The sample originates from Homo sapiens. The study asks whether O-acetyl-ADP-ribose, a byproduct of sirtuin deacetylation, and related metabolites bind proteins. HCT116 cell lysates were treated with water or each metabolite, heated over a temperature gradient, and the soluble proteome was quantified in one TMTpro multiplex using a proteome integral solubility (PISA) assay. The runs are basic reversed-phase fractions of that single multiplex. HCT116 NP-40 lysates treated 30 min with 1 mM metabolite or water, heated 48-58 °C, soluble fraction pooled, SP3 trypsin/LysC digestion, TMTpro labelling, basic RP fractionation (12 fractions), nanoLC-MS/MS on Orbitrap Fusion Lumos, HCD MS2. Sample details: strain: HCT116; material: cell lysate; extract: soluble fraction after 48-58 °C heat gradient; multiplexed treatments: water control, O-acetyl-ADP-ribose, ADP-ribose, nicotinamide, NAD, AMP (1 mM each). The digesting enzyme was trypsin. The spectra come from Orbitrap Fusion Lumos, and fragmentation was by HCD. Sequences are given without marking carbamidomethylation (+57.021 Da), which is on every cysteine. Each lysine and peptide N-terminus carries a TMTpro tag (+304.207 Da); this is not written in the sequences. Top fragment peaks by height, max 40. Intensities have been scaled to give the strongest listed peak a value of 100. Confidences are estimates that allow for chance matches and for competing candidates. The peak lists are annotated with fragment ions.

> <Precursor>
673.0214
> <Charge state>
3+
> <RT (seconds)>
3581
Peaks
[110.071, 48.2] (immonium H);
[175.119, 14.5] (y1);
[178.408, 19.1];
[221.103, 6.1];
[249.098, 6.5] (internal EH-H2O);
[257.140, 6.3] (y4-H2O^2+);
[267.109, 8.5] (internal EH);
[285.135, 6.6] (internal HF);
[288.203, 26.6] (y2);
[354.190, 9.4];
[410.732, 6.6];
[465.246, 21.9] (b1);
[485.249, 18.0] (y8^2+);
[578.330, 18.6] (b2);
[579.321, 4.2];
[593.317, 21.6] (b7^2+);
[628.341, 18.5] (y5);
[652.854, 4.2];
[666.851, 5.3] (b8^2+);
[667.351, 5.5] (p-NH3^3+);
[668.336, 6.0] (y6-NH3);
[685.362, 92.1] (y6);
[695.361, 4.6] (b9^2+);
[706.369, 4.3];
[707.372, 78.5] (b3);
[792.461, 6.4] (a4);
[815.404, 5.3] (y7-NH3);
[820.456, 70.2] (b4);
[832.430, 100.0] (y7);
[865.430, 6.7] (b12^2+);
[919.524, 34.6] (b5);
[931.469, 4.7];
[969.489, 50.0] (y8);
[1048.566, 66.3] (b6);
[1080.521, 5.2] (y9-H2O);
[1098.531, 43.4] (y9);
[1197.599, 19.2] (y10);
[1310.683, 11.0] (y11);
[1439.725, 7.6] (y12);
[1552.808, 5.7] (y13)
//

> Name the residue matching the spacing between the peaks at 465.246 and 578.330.
The step is 113.084; leucine or isoleucine (L/I) has residue mass 113.084 and matches it.

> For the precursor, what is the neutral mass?
A neutral mass of 2016.042 Da follows from (m/z − 1.00728) × 3.

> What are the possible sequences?
1. CLELVEHFGPNELR - 99%

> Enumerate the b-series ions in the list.
b1, b2, b3, b4, b5, b6, b7, b8, b9 and b12.

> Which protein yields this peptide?
FAST kinase domain-containing protein 4 (TBRG4, Q969Z0), residues 246 to 259.

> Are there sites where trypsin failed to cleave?
No.

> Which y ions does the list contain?
y1, y2, y5, y6, y7, y8, y9, y10, y11, y12 and y13.